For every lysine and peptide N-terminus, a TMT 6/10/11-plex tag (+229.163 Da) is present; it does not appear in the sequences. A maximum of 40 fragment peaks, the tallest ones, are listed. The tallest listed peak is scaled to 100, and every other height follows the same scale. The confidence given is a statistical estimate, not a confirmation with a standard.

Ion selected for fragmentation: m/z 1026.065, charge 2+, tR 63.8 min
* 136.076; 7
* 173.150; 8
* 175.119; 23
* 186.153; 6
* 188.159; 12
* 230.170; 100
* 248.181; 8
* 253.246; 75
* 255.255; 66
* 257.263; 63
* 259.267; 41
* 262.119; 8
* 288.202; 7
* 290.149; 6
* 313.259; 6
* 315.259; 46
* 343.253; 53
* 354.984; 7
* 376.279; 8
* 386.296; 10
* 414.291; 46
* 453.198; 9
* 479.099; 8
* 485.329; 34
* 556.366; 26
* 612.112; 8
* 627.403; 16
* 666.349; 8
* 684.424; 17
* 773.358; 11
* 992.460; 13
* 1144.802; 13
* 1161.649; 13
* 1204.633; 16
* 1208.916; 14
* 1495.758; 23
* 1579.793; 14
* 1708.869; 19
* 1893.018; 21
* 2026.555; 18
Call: IAAAAGYSGVAFNQNVLR
Certainty: near certain, 99%
PTMs: only the fixed ones; Elemental formula: C89[13C]4H148N25[15N]O26; Bonds covered: 10 of 17; From protein: glutamate N-acetyltransferase (KIW84_061833, A0A9D4W3I3); Observed mass: 2050.115 Da; Stretches of unproven order: S8-A11, F12-V16
Labelled peaks:
* 136.076; 7 "imm. Y"
* 173.150; 8 "unknown"
* 175.119; 23 "y1+"
* 186.153; 6 "unknown"
* 188.159; 12 "unknown"
* 230.170; 100 "tag ion"
* 248.181; 8 "unknown"
* 253.246; 75 "unknown"
* 255.255; 66 "unknown"
* 257.263; 63 "unknown"
* 259.267; 41 "unknown"
* 262.119; 8 "unknown"
* 288.202; 7 "y2+"
* 290.149; 6 "unknown"
* 313.259; 6 "unknown"
* 315.259; 46 "a1+"
* 343.253; 53 "b1+"
* 354.984; 7 "unknown"
* 376.279; 8 "unknown"
* 386.296; 10 "a2+"
* 414.291; 46 "b2+"
* 453.198; 9 "unknown"
* 479.099; 8 "unknown"
* 485.329; 34 "b3+"
* 556.366; 26 "b4+"
* 612.112; 8 "unknown"
* 627.403; 16 "b5+"
* 666.349; 8 "unknown"
* 684.424; 17 "b6+"
* 773.358; 11 "unknown"
* 992.460; 13 "unknown"
* 1144.802; 13 "unknown"
* 1161.649; 13 "b11+"
* 1204.633; 16 "y11+"
* 1208.916; 14 "unknown"
* 1495.758; 23 "y14+"
* 1579.793; 14 "unknown"
* 1708.869; 19 "y17+"
* 1893.018; 21 "unknown"
* 2026.555; 18 "unknown"

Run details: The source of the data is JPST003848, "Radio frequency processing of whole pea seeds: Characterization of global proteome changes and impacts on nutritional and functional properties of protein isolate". Origin (species): Lathyrus oleraceus subsp. oleraceus. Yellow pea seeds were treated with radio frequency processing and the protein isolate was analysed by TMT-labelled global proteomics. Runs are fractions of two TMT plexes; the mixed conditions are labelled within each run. The sample: material: seed protein isolate. Peptides were generated by digestion with trypsin. MS used: Q Exactive.